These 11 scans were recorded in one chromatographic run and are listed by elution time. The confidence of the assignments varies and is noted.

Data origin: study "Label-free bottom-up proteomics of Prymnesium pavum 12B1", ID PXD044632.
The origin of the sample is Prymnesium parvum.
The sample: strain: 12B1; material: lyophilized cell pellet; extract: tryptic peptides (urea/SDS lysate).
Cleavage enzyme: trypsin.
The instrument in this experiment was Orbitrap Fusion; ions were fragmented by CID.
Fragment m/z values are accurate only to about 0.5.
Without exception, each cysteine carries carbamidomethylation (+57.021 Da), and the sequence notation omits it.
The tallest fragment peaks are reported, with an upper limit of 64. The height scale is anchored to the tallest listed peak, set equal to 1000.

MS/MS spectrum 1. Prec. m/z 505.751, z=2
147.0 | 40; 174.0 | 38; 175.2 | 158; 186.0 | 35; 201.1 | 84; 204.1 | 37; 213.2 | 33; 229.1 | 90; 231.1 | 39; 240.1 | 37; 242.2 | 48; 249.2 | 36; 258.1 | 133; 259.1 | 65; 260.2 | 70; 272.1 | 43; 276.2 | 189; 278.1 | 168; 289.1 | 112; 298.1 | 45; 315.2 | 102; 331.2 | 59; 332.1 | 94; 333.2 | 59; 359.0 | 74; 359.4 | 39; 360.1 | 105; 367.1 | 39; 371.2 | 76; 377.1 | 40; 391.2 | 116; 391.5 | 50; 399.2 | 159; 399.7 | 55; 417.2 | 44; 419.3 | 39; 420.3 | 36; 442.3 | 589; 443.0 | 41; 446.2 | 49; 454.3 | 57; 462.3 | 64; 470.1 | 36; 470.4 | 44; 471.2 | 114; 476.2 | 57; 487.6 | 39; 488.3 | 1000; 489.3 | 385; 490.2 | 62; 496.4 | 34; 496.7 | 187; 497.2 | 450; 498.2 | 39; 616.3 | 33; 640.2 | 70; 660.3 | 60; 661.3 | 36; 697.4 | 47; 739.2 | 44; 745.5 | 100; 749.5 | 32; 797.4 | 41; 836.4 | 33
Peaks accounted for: no ion series assigned
Sequences that fit: no peptide assigned

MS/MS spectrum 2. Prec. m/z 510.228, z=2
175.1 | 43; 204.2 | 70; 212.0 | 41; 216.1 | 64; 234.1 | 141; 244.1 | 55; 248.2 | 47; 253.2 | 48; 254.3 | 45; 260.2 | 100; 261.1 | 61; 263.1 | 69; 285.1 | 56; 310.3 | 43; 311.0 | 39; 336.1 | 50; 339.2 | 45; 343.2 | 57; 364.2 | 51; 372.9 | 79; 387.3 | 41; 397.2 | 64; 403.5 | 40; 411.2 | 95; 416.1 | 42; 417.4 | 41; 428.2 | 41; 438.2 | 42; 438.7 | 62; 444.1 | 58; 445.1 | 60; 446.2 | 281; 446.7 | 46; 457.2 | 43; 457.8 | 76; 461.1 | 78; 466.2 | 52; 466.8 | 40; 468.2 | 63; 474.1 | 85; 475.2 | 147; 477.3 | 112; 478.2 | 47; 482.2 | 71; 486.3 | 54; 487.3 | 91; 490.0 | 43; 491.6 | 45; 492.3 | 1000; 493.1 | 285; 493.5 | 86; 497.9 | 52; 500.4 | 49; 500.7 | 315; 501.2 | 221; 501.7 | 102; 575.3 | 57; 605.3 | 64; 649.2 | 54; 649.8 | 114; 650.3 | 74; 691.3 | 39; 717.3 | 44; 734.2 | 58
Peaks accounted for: no ion series assigned
Sequences that fit: unknown

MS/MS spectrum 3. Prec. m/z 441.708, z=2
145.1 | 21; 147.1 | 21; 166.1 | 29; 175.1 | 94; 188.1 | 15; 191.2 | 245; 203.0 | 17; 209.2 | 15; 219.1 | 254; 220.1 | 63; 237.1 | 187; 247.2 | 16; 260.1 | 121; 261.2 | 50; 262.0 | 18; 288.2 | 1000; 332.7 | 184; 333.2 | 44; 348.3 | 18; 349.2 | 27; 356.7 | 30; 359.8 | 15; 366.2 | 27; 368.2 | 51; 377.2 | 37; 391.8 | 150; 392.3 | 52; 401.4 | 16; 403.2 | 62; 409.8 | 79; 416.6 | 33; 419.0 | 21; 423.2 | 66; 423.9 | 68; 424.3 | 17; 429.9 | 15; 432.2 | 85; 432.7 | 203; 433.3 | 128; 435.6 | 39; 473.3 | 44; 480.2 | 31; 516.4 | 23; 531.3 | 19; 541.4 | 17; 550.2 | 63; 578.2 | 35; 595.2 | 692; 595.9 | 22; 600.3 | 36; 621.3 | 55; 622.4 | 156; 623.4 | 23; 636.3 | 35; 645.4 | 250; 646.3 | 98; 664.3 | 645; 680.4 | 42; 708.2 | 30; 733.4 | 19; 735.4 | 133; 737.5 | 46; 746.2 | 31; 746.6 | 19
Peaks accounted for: no ion series assigned
Sequences that fit: none found

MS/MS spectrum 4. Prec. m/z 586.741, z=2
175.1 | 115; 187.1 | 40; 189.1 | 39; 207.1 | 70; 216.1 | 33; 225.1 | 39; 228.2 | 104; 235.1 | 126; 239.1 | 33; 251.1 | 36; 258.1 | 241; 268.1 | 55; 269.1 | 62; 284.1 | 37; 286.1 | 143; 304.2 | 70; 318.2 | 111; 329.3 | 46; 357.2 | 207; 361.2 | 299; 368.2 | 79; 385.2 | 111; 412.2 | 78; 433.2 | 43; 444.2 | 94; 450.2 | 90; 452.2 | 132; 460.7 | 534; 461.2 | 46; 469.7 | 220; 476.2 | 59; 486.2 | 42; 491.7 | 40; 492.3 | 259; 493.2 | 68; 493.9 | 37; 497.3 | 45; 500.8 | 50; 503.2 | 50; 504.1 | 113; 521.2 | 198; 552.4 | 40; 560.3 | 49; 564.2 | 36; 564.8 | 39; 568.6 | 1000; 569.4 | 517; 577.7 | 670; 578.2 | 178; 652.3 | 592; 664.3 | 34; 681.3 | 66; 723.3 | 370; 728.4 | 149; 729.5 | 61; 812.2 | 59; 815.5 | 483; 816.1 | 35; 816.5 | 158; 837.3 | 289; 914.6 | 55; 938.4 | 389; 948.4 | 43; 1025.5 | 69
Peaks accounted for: 175.1 (y1+ +R), 304.2 (y2+ +E), 560.3 (y4+ +QQ), 723.3 (y5+ +Y), 450.2 (b4+), 286.1 (y2-H2O+), 361.2 (b3-H2O+), 577.7 (precursor-H2O++)
Sequences that fit:
1. CM(+15.99)AAYQQER (0.30)

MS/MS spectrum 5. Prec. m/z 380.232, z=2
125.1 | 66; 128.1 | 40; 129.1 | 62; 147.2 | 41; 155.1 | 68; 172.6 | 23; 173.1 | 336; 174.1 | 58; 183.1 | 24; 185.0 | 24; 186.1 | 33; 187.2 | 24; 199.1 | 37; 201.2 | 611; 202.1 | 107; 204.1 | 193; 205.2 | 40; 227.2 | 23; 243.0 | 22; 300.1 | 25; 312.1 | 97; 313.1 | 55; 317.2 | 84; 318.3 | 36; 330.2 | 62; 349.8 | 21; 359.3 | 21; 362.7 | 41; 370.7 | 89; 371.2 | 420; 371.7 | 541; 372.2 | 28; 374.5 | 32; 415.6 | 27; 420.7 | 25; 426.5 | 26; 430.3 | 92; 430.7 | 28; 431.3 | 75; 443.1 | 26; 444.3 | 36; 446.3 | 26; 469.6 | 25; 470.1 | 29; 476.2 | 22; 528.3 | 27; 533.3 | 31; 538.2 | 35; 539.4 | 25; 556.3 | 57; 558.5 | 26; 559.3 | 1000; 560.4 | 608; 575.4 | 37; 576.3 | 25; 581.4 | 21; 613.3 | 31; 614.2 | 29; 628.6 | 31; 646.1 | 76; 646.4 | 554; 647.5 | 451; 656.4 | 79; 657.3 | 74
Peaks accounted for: 204.1 (y2+ +GK), 317.2 (y3+ +L), 430.3 (y4+ +L), 559.3 (y5+ +E), 646.4 (y6+ +S), 201.2 (b2+ +LS), 556.3 (b5+ +ELL), 613.3 (b6+ +G), 129.1 (y1-H2O+), 186.1 (y2-H2O+), 183.1 (b2-H2O+), 312.1 (b3-H2O+), 173.1 (a2+), 371.7 (precursor-H2O++)
Sequences that fit:
1. LSELLGK (0.95)
Modified residues: none; Chemical formula: C34H62N8O11; Order not shown by the fragments: none

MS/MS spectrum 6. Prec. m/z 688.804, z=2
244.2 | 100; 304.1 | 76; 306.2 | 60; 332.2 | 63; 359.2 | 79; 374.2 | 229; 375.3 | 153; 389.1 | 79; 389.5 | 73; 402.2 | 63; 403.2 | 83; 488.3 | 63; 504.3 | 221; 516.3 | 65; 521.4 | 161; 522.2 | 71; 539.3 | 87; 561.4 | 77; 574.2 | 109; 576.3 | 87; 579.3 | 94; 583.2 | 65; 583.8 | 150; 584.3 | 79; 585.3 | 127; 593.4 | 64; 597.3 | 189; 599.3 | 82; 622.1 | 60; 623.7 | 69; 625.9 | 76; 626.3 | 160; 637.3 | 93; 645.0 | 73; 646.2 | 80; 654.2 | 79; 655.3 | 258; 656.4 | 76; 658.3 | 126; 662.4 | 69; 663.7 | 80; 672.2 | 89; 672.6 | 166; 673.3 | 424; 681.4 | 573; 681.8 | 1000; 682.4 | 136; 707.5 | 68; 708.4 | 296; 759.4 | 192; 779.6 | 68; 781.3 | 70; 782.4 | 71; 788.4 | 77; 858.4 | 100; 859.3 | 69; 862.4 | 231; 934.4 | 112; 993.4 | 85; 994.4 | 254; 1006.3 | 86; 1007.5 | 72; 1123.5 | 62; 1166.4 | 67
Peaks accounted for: no ion series assigned
Sequences that fit: unknown

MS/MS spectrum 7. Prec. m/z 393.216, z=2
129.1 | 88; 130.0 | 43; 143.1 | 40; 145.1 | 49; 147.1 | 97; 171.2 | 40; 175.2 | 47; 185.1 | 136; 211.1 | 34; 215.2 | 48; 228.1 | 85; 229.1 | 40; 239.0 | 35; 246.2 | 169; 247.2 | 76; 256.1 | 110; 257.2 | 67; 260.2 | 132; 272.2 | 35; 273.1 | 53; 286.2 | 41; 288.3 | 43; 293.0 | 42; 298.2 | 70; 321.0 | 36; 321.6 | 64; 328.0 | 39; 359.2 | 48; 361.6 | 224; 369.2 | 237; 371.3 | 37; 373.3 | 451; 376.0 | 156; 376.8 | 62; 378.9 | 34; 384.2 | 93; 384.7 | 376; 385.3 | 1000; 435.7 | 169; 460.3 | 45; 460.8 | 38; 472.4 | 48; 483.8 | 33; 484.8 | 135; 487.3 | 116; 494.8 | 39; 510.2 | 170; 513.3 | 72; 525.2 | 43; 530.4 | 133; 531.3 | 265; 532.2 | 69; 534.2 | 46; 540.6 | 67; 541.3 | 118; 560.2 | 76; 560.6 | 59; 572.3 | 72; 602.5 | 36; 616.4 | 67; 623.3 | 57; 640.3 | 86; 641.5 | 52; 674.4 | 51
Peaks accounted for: no ion series assigned
Sequences that fit: unidentified

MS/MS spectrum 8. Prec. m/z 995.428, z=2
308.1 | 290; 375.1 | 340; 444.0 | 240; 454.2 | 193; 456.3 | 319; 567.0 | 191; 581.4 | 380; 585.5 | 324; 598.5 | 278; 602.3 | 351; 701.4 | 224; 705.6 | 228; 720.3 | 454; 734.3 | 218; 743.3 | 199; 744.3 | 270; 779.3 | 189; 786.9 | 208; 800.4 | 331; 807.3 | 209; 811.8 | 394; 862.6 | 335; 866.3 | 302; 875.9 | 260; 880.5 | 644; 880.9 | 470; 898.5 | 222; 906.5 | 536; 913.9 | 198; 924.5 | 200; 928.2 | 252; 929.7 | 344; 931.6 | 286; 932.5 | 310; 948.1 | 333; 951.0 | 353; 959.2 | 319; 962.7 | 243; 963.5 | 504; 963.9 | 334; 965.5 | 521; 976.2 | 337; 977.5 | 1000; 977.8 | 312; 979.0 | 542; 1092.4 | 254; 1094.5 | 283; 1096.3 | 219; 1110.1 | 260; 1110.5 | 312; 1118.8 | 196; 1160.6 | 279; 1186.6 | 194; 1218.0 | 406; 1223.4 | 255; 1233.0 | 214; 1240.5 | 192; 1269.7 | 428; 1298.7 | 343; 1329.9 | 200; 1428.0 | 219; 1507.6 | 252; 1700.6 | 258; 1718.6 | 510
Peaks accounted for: 456.3 (y4+), 598.5 (y6+ +AA), 880.5 (y9+ +PQG), 1298.7 (y12+ +CEE), 1110.5 (b9+), 1718.6 (b16+), 581.4 (y6-NH3+), 705.6 (y13-H2O++), 1092.4 (b9-H2O+)
Sequences that fit:
1. SCTVDECEEPQGAAAIPR (0.90)
Modified residues: only the fixed ones; Chemical formula: C79H128N24O32S2; Order not shown by the fragments: S1-E6, C7-E9, P10-G12, A15-I16, P17-R18

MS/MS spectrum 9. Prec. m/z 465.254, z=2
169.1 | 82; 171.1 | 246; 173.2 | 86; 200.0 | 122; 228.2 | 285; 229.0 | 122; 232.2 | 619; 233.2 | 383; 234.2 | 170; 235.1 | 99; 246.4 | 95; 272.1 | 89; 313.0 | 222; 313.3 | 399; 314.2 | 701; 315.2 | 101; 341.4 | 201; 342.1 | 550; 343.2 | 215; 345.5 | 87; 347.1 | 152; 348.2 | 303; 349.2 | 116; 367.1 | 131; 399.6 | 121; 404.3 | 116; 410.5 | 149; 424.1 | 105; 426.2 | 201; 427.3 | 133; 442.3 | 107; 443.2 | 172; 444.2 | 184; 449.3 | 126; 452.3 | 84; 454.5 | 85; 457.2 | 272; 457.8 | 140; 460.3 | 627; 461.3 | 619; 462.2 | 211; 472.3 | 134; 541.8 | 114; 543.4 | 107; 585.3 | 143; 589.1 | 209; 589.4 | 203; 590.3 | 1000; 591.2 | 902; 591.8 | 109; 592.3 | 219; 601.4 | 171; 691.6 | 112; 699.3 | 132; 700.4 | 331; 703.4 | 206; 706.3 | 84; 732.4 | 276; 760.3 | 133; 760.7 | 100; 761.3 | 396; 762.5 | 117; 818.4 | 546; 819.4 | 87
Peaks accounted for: no ion series assigned
Sequences that fit: not identified

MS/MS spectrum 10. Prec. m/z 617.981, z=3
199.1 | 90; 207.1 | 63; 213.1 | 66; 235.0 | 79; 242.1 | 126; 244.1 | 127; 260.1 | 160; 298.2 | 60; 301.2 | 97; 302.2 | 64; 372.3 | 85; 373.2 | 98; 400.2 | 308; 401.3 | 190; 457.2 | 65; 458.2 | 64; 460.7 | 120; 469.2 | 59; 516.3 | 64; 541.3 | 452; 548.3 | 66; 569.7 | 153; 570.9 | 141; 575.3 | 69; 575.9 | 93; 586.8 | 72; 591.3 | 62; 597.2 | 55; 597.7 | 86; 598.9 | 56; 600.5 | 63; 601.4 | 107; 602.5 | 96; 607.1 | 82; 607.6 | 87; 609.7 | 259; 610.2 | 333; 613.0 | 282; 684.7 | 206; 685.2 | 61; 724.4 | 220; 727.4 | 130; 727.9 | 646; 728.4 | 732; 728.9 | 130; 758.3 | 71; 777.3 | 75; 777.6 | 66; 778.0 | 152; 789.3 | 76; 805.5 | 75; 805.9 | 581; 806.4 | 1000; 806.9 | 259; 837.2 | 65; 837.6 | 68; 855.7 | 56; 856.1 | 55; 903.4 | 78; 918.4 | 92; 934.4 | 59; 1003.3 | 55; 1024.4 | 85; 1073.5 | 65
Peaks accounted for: no ion series assigned
Sequences that fit: no peptide assigned

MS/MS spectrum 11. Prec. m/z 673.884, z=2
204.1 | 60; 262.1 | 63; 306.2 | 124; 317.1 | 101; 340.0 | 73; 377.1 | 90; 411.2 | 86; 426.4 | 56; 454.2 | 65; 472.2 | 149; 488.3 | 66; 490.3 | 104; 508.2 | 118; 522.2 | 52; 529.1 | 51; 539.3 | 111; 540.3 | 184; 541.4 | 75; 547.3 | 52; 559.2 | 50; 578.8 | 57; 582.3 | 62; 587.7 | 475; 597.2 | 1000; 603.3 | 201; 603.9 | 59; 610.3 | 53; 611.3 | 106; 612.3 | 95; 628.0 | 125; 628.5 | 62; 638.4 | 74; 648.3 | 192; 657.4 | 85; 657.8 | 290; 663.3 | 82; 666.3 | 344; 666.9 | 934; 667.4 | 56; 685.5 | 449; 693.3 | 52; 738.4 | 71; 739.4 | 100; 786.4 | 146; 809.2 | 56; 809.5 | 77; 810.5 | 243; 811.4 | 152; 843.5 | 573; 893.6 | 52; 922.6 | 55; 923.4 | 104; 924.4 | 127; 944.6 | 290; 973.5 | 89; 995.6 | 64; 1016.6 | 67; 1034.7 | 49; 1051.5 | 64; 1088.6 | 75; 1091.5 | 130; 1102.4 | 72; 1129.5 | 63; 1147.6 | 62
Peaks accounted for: no ion series assigned
Sequences that fit: no confident match